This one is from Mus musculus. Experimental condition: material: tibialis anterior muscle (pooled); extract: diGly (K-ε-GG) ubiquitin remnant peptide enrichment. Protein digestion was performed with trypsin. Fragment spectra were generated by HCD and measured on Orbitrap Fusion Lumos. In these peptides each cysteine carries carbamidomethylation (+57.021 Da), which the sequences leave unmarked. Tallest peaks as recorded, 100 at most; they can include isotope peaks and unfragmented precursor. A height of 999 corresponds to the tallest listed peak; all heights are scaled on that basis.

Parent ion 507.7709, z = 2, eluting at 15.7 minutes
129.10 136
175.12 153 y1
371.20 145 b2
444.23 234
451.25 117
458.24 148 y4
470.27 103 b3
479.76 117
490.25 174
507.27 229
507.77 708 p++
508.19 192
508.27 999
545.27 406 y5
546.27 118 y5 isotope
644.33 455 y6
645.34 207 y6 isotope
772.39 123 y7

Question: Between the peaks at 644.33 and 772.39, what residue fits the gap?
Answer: They sit 128.06 apart, and that matches glutamine (Q) (residue mass 128.06).

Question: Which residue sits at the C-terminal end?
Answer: That is arginine (R).

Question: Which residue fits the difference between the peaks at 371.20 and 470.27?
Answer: They sit 99.07 apart, and that matches valine (V) (residue mass 99.07).

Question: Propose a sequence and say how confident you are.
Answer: K[GG]QVSGPER - 0.99

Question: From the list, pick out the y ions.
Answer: y1, y4, y5, y6 and y7.